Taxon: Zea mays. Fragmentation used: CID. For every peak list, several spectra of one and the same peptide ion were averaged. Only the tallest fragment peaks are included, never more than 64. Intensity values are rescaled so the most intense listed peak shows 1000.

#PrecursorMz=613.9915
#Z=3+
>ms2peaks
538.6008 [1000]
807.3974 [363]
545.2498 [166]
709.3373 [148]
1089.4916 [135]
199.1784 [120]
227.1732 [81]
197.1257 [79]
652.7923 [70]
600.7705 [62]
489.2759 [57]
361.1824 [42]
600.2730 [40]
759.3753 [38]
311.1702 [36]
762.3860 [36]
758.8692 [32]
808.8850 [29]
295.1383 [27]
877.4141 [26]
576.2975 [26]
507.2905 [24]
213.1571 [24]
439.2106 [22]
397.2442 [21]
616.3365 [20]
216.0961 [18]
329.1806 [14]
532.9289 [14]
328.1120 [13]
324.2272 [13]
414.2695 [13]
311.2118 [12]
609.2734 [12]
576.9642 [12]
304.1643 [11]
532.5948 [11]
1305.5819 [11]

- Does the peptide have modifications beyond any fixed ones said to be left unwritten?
  No, there is none to report.

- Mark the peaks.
  197.1257 is internal-PV, 199.1784 is a2, 213.1571 is internal-VL, 216.0961 is internal-SQ, 227.1732 is b2, 304.1643 is y2, 311.1702 is internal-LSQ-H2O, 324.2272 is b3, 328.1120 is internal-PDD, 329.1806 is internal-LSQ, 361.1824 is y3, 397.2442 is internal-PVLS, 439.2106 is y7²⁺, 489.2759 is y4, 538.6008 is y14³⁺, 545.2498 is y9²⁺, 576.2975 is y15³⁺, 600.2730 is y10-H2O²⁺, 600.7705 is y10-NH3²⁺, 609.2734 is y10²⁺, 652.7923 is y11²⁺, 709.3373 is y12²⁺, 758.8692 is y13²⁺, 759.3753 is y13²⁺ M+1, 762.3860 is y6, 807.3974 is y14²⁺, 877.4141 is y7, 1089.4916 is y9

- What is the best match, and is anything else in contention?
  IIPVLSQPDDSWKGER [99%]